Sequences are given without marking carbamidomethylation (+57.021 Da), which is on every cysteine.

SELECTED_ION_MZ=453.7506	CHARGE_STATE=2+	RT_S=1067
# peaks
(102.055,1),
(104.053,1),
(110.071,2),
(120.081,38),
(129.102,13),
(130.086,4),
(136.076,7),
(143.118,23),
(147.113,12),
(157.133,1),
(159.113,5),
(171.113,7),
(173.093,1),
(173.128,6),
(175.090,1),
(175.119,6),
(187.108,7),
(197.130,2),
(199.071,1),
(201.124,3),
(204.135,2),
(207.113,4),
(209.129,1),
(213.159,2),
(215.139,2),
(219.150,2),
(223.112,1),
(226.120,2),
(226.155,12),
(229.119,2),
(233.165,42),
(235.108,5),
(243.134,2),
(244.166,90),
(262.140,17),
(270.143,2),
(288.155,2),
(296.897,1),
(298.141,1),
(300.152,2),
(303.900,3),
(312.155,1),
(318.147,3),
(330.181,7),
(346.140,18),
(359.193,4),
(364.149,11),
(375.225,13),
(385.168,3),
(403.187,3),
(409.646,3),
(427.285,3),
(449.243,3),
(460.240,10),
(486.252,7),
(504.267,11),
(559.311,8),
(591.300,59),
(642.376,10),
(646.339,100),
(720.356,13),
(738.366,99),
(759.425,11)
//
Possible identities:
#1 FLSVTDPK, secure
PTMs: none; Chemical formula: C42H67N9O13; Error: +0.9 ppm; Bonds covered: 7 of 7; Neutral mass: 905.487 Da
Fragment assignments: 646.339 -> y6; 244.166 -> y2; 233.165 -> a2; 120.081 -> immonium F; 129.102 -> y1-H2O; 147.113 -> y1; 226.155 -> y2-H2O; 759.425 -> y7; 460.240 -> y4; 559.311 -> y5; 330.181 -> b3-H2O; 187.108 -> int(SV); 173.128 -> int(LS-CO); 159.113 -> int(SV-CO); 130.086 -> y1-NH3; 359.193 -> y3; 201.124 -> int(LS); 288.155 -> int(SVT); 270.143 -> int(SVT-H2O)

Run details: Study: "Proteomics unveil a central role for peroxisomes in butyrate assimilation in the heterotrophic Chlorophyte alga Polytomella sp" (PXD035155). Sample from Polytomella sp. SAG 198.80. Sample conditions: strain: SAG 198.80; material: cells; medium: HBP medium with butyrate (1 gC/L); time: exponential growth phase. The proteins underwent trypsin digestion. Mass spectrometer used: Q Exactive HF.